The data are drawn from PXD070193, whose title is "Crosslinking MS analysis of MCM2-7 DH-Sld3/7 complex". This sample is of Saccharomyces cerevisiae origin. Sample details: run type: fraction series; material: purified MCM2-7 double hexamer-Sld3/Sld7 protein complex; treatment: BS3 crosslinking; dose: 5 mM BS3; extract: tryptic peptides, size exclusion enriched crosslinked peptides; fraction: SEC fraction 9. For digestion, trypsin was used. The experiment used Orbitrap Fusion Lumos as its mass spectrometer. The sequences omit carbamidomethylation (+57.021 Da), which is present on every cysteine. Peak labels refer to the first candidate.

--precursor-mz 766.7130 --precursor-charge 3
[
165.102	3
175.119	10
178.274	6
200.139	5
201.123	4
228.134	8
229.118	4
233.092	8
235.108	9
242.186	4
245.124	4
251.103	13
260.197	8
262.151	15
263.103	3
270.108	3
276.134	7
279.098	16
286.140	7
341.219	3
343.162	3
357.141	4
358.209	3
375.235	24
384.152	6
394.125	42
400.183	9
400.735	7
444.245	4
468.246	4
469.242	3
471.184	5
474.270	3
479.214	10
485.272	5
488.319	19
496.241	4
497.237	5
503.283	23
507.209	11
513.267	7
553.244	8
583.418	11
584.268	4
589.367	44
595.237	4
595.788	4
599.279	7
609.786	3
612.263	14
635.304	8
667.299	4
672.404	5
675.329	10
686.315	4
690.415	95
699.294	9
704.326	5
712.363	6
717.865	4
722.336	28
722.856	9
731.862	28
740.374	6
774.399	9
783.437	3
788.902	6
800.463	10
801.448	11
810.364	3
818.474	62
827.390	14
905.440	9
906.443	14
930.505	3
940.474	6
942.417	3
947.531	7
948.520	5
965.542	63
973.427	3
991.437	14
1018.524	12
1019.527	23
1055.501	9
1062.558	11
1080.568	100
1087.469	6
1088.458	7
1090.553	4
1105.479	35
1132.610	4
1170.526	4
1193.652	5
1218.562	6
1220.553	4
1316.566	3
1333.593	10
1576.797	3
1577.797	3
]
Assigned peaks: {"y1": 175.119, "y2": 262.151, "y3": 375.235, "y4": 488.319, "y5": 589.367, "y6": 690.415, "y7": 818.474, "y8": 965.542, "y9": 1080.568, "y10": 1193.652, "y13^2+": 740.374, "y14": 1576.797, "y14^2+": 788.902, "y19^3+": 712.363, "b2": 279.098, "b3": 394.125, "b4": 507.209, "b5": 635.304, "b6": 722.336, "b9": 991.437, "b10": 1105.479, "b10^2+": 553.244, "b11": 1218.562, "b11^2+": 609.786, "b12": 1333.593, "b12^2+": 667.299, "y2-NH3": 245.124, "y3-NH3": 358.209, "y6-H2O": 672.404, "y7-H2O": 800.463, "y7-NH3": 801.448, "y7-H2O^2+": 400.735, "y8-H2O": 947.531, "y8-NH3": 948.520, "y8-H2O^2+": 474.270, "y9-H2O": 1062.558, "y13-NH3^2+": 731.862, "b6-H2O": 704.326, "b9-H2O": 973.427, "b10-H2O": 1087.469, "b10-NH3": 1088.458, "b12-NH3": 1316.566, "a2": 251.103, "a4": 479.214, "int NI-CO": 200.139, "int LS": 201.123, "int NI": 228.134, "int DL": 229.118, "int DF-CO": 235.108, "int LK": 242.186, "int DF": 263.103, "int PGD": 270.108, "int FQ": 276.134, "int DNI": 343.162, "int SPGD": 357.141, "int PGDN": 384.152, "int GDNI": 400.183, "int DLKS": 444.245, "int PGDNI": 497.237, "int PGDNID": 612.263, "y14 isotope": 1577.797}
Proposed sequence: YDDLKSPGDNIDFQTTILSR (prob. 99%)
Mods: none | Chemical formula: C100H156N26O36 | Monoisotopic mass: 2297.1176 Da | Share of listed intensity explained: 76% | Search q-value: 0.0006